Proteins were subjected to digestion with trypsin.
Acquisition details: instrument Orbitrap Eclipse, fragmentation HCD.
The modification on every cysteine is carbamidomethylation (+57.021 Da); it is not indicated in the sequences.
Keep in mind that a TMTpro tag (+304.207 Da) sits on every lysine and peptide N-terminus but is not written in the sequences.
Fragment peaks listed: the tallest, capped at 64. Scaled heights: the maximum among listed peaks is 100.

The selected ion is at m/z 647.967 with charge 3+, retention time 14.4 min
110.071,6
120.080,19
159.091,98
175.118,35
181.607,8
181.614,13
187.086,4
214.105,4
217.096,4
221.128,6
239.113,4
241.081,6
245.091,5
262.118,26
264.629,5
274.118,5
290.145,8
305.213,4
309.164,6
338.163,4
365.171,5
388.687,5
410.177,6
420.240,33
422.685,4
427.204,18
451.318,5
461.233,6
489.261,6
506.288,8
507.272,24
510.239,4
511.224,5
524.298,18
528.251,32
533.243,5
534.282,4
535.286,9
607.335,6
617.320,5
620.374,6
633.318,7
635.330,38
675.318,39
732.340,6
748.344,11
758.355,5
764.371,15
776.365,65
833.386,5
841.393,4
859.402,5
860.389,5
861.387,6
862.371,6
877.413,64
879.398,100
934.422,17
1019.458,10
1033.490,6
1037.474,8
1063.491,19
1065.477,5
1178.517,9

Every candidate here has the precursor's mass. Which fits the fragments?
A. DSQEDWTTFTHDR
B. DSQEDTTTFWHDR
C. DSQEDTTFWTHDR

Candidate A.

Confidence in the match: 99%
Marked peaks: b5 at 879.398; Imm-W at 159.091; y6 at 776.365; y7 at 877.413; y5 at 675.318; b3 at 635.330; y1 at 175.118; b1 at 420.240; y4 at 528.251; b2 at 507.272; y8 at 1063.491; Imm-F at 120.080; y3 at 427.204; b4 at 764.371; y9 at 1178.517; y2 at 290.145; b5-NH3 at 862.371; y3-NH3 at 410.177; b2-H2O at 489.261; a3 at 607.335; b5-H2O at 861.387; Imm-H at 110.071; y7-H2O at 859.402; y4-NH3 at 511.224; y6++ at 388.687; b6 at 1065.477; y4++ at 264.629; y6-H2O at 758.355; b3-H2O at 617.320; y7-NH3 at 860.389; int(TH) at 239.113; y4-H2O at 510.239; y3++ at 214.105; intact tag at 305.213; y5++ at 338.163